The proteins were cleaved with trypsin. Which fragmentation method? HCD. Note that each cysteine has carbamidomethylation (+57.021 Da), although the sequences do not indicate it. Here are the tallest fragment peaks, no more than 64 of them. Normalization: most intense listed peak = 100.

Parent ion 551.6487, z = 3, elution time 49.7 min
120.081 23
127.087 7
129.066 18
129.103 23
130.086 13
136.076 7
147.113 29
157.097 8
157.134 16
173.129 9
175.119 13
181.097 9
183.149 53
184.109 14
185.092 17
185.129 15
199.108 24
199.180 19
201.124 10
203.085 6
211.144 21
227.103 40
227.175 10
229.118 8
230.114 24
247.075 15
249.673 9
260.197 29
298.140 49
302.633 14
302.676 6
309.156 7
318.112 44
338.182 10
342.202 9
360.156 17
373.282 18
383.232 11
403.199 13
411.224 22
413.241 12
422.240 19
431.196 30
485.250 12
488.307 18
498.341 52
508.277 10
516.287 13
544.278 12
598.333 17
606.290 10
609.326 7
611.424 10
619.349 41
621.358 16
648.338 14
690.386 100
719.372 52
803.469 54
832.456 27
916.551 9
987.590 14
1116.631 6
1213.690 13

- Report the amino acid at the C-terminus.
  Lysine [K].

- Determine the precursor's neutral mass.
  1651.924 Da. Working: subtract the proton mass 1.00728 from the m/z, then multiply by 3.

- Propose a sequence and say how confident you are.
  GATPIPEALLAMDLLK
Posterior probability: 99%

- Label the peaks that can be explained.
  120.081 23 [unknown]
127.087 7 [unknown]
129.066 18 [b2]
129.103 23 [y1-H2O]
130.086 13 [y1-NH3]
136.076 7 [unknown]
147.113 29 [y1]
157.097 8 [unknown]
157.134 16 [AL-CO internal]
173.129 9 [unknown]
175.119 13 [unknown]
181.097 9 [TP-H2O internal]
183.149 53 [PI-CO internal]
184.109 14 [unknown]
185.092 17 [unknown]
185.129 15 [AL internal]
199.108 24 [TP internal]
199.180 19 [LL-CO internal]
201.124 10 [DL-CO internal]
203.085 6 [AM internal]
211.144 21 [PI internal]
227.103 40 [PE internal]
227.175 10 [LL internal]
229.118 8 [DL internal]
230.114 24 [b3]
247.075 15 [MD internal]
249.673 9 [unknown]
260.197 29 [y2]
298.140 49 [PEA internal]
302.633 14 [unknown]
302.676 6 [unknown]
309.156 7 [b4-H2O]
318.112 44 [AMD internal]
338.182 10 [unknown]
342.202 9 [DLL internal]
360.156 17 [unknown]
373.282 18 [y3]
383.232 11 [ATPI internal]
403.199 13 [unknown]
411.224 22 [IPEA internal]
413.241 12 [unknown]
422.240 19 [b5-H2O]
431.196 30 [LAMD internal]
485.250 12 [unknown]
488.307 18 [y4]
498.341 52 [unknown]
508.277 10 [PIPEA internal]
516.287 13 [unknown]
544.278 12 [unknown]
598.333 17 [unknown]
606.290 10 [unknown]
609.326 7 [unknown]
611.424 10 [unknown]
619.349 41 [y5]
621.358 16 [PIPEAL internal]
648.338 14 [b7-H2O]
690.386 100 [y6]
719.372 52 [b8-H2O]
803.469 54 [y7]
832.456 27 [b9-H2O]
916.551 9 [y8]
987.590 14 [y9]
1116.631 6 [y10]
1213.690 13 [y11]

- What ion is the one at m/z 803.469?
  For m/z 803.469, the assignment is y7: the last 7 residues (LAMDLLK), charge 1+.

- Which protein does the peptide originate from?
  Cat eye syndrome critical region protein 5 (EmuJ_000771600, A0A068YD55), residues 62 to 77.

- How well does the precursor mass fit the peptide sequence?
  Theoretical m/z = 551.6479, thus error = +1.4 ppm.